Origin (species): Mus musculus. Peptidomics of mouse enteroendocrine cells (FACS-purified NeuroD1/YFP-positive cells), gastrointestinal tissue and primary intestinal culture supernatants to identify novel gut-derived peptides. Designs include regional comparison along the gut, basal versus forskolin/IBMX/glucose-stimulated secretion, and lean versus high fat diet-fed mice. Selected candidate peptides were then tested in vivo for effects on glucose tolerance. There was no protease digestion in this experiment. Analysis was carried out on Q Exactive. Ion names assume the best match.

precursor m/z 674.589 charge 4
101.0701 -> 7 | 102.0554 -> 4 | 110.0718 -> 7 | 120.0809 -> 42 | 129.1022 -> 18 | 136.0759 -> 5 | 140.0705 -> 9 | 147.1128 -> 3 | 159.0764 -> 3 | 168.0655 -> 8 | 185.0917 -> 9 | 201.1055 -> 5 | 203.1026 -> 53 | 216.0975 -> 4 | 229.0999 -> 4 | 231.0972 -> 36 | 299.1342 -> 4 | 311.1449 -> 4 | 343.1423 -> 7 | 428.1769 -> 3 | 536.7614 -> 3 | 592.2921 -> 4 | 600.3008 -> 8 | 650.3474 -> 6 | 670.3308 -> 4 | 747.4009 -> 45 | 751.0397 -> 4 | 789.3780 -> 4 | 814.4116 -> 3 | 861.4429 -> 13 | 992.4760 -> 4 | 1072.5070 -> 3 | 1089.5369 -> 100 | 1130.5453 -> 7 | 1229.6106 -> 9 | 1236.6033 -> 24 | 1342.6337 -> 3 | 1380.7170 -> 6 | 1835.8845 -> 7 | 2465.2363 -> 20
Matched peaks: y1 = 147.1128 | y5 = 650.3474 | y6 = 747.4009 | y7 = 861.4429 | y8 = 992.4760 | y9 = 1089.5369 | y10 = 1236.6033 | y15 = 1835.8845 | y22 = 2465.2363 | b2 = 231.0972 | y1-H2O = 129.1022 | y9-NH3 = 1072.5070 | y9-NH3²⁺ = 536.7614 | b5-H2O = 428.1769 | b13-H2O = 1342.6337 | a2 = 203.1026 | prec-NH3⁴⁺ = 670.3308 | PM-CO internal = 201.1055 | SGA internal = 216.0975 | PM internal = 229.0999 | PMN internal = 343.1423 | Imm-Q = 101.0701 | Imm-E = 102.0554 | Imm-F = 120.0809 | Imm-Y = 136.0759
First choice: TESGATLTVKEDQVFPMNPPKYDK (90%)
PTMs: none
Elemental formula: C119H187N29O40S
Monoisotopic mass: 2694.3211 Da
Matched intensity: 83%
Cleavages seen: 9 of 23
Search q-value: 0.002
Protein: Myosin-8 (Myh8, P13542)
Protein's organism: Mus musculus
Neutral mass: 2694.327 Da